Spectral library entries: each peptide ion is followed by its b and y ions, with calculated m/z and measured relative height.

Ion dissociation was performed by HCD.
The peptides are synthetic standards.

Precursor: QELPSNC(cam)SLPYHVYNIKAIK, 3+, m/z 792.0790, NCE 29
* 147.113 -> 12 <y1>
* 258.108 -> 50 <b2>
* 260.197 -> 5 <y2>
* 331.234 -> 10 <y3>
* 371.193 -> 33 <b3>
* 459.329 -> 6 <y4>
* 543.327 -> 11 <y9(2+)>
* 673.385 -> 24 <y11(2+)>
* 686.456 -> 3 <y6>
* 849.519 -> 20 <y7>
* 853.458 -> 8 <y14(2+)>
* 910.480 -> 15 <y15(2+)>
* 948.588 -> 11 <y8>
* 953.996 -> 19 <y16(2+)>
* 958.454 -> 3 <b16(2+)>
* 1002.522 -> 100 <y17(2+)>
* 1059.064 -> 21 <y18(2+)>
* 1085.647 -> 7 <y9>
* 1345.763 -> 27 <y11>

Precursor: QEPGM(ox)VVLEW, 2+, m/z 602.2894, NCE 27
* 205.097 -> 100 <y1>
* 334.140 -> 12 <y2>
* 447.224 -> 9 <y3>
* 658.286 -> 17 <b6>
* 757.355 -> 35 <b7>
* 870.439 -> 24 <b8>
* 999.482 -> 44 <b9>

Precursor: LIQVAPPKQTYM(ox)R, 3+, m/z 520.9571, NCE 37
* 175.119 -> 10 <y1>
* 227.175 -> 13 <b2>
* 355.234 -> 10 <b3>
* 421.713 -> 7 <y6(2+)>
* 470.239 -> 28 <y7(2+)>
* 518.766 -> 100 <y8(2+)>
* 554.284 -> 15 <y9(2+)>
* 586.265 -> 11 <y4>
* 714.324 -> 17 <y5>
* 842.419 -> 7 <y6>
* 939.472 -> 28 <y7>
* 1036.524 -> 17 <y8>
* 1107.562 -> 7 <y9>

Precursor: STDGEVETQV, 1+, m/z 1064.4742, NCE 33
* 189.087 -> 18 <b2>
* 246.145 -> 32 <y2>
* 304.114 -> 22 <b3>
* 347.193 -> 31 <y3>
* 361.135 -> 28 <b4>
* 490.178 -> 100 <b5>
* 589.246 -> 29 <b6>
* 718.289 -> 17 <b7>
* 819.337 -> 9 <b8>

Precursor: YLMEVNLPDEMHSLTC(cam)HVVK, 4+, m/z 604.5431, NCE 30
* 147.113 -> 5 <y1>
* 173.128 -> 2 <y3(2+)>
* 246.181 -> 7 <y2>
* 277.155 -> 15 <b2>
* 345.250 -> 2 <y3>
* 408.195 -> 3 <b3>
* 472.255 -> 1 <y8(2+)>
* 482.309 -> 2 <y4>
* 518.246 -> 23 <y13(3+)>
* 537.238 -> 10 <b4>
* 540.785 -> 4 <y9(2+)>
* 555.941 -> 1 <y14(3+)>
* 606.305 -> 4 <y10(2+)>
* 636.306 -> 7 <b5>
* 642.339 -> 3 <y5>
* 670.826 -> 7 <y11(2+)>
* 728.340 -> 9 <y12(2+)>
* 743.387 -> 6 <y6>
* 750.349 -> 12 <b6>
* 751.367 -> 4 <y19(3+)>
* 776.866 -> 100 <y13(2+)>
* 833.408 -> 8 <y14(2+)>
* 856.471 -> 3 <y7>
* 890.429 -> 6 <y15(2+)>
* 939.964 -> 7 <y16(2+)>
* 943.503 -> 7 <y8>
* 1004.485 -> 2 <y17(2+)>
* 1080.562 -> 3 <y9>

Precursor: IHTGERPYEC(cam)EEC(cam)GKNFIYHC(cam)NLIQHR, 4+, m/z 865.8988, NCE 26
* 175.119 -> 17 <y1>
* 251.150 -> 100 <b2>
* 312.178 -> 6 <y2>
* 352.198 -> 18 <b3>
* 440.236 -> 7 <y3>
* 470.743 -> 8 <y7(2+)>
* 539.272 -> 21 <y8(2+)>
* 553.320 -> 10 <y4>
* 620.804 -> 8 <y9(2+)>
* 622.280 -> 4 <b10(2+)>
* 653.986 -> 4 <y15(3+)>
* 666.405 -> 5 <y5>
* 686.801 -> 6 <b11(2+)>
* 697.000 -> 6 <y16(3+)>
* 751.322 -> 7 <b12(2+)>
* 780.448 -> 12 <y6>
* 793.358 -> 8 <y18(3+)>
* 795.353 -> 4 <b19(3+)>
* 807.902 -> 10 <y12(2+)>
* 831.338 -> 6 <b13(2+)>
* 841.039 -> 5 <b20(3+)>
* 894.383 -> 9 <b21(3+)>
* 940.478 -> 19 <y7>
* 970.091 -> 7 <b23(3+)>
* 980.475 -> 9 <y15(2+)>
* 1037.132 -> 13 <y24(3+)>
* 1070.815 -> 86 <y25(3+)>
* 1077.537 -> 11 <y8>
* 1083.522 -> 9 <b9>
* 1116.501 -> 4 <y26(3+)>
* 1192.525 -> 5 <b19(2+)>
* 1240.600 -> 11 <y9>